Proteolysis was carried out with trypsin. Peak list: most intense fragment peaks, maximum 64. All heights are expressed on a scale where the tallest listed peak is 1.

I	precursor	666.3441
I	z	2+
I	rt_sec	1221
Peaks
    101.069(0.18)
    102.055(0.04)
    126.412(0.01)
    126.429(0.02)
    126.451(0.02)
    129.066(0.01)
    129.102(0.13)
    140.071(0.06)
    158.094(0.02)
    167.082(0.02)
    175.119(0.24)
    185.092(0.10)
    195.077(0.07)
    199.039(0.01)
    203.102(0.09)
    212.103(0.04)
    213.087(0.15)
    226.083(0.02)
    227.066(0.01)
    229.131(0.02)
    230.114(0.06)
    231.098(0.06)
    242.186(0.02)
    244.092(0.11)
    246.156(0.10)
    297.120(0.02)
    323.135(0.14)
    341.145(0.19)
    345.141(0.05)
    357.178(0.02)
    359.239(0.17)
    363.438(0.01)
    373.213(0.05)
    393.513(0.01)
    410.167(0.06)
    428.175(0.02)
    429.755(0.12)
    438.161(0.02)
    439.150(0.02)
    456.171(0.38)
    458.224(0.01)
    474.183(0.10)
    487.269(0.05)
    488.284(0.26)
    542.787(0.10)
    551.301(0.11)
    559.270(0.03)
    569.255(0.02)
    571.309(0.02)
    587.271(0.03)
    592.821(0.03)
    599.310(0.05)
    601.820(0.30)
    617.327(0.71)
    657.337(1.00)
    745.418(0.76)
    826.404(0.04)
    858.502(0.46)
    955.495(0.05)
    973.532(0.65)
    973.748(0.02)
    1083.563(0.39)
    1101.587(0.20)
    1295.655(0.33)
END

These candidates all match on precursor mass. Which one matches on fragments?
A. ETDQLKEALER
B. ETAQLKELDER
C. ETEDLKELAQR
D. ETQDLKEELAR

Candidate D. Series b and y, matched ions: 14 for A, 5 for B, 5 for C and 17 for D.

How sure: near certain, 99%
Interpreted peaks:
- a1, 102.06
- y1-NH3, 158.09
- y1, 175.12
- a2, 203.10
- internal TQ-H2O, 212.10
- b2-H2O, 213.09
- y2-NH3, 229.13
- internal TQ, 230.11
- b2, 231.10
- internal LK, 242.19
- internal QD, 244.09
- y2, 246.16
- b3-H2O, 341.15
- internal TQD, 345.14
- internal QDL, 357.18
- y3, 359.24
- y6²⁺, 373.21
- y7²⁺, 429.76
- b4-H2O, 456.17
- internal TQDL, 458.22
- b4, 474.18
- y8²⁺, 487.27
- y4, 488.28
- y9-NH3²⁺, 542.79
- y9²⁺, 551.30
- a5, 559.27
- b5-H2O, 569.26
- b5, 587.27
- y10-H2O²⁺, 592.82
- y5-H2O, 599.31
- y10²⁺, 601.82
- y5, 617.33
- precursor-H2O²⁺, 657.34
- y6, 745.42
- b7-H2O, 826.40
- y7, 858.50
- y8, 973.53
- y9, 1101.59